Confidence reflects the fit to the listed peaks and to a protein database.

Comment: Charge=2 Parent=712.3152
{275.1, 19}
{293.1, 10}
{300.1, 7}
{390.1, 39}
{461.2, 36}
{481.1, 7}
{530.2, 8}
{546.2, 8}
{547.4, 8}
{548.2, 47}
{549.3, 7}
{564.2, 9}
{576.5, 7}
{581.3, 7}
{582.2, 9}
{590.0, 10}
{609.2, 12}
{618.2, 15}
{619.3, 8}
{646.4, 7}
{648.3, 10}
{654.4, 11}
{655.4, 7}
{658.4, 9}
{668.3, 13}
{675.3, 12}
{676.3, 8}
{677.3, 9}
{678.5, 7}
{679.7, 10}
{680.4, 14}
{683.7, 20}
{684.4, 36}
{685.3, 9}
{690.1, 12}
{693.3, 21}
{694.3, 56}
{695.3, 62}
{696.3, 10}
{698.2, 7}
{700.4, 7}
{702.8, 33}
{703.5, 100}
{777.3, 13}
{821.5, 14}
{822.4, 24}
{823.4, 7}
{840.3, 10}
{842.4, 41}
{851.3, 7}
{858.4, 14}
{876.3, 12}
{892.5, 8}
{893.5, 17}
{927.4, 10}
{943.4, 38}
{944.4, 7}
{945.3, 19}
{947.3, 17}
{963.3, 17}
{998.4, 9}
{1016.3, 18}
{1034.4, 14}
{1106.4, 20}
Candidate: STEYTFFSAPHH
Confidence: 0.99
PTMs: none | Monoisotopic mass: 1422.6204 Da | Mass error: -3.2 ppm | Bonds covered: 9 of 11 | Precursor neutral mass: 1422.616 Da | Cleavage: one end was not made by the enzyme | Order not shown by the fragments: S1-T2
Ions assigned: 275.1 [y2-H2O], 293.1 [y2], 300.1 [b3-H2O], 390.1 [y3], 461.2 [y4], 481.1 [b4], 530.2 [y5-H2O], 548.2 [y5], 549.3 [y5 iso1], 564.2 [b5-H2O], 582.2 [b5], 618.2 [y10 2+], 695.3 [y6], 696.3 [y6 iso1], 703.5 [p-H2O 2+], 842.4 [y7], 858.4 [b7-H2O], 876.3 [b7], 943.4 [y8], 944.4 [y8 iso1], 945.3 [b8-H2O], 963.3 [b8], 1016.3 [b9-H2O], 1034.4 [b9], 1106.4 [y9]

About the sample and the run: The sample: run type: standard; material: synthetic tryptic peptide pool. Note that the data were acquired on Orbitrap Fusion ETD with CID fragmentation. The fragment scans are low resolution (about ±0.5 m/z). Source: synthetic peptides.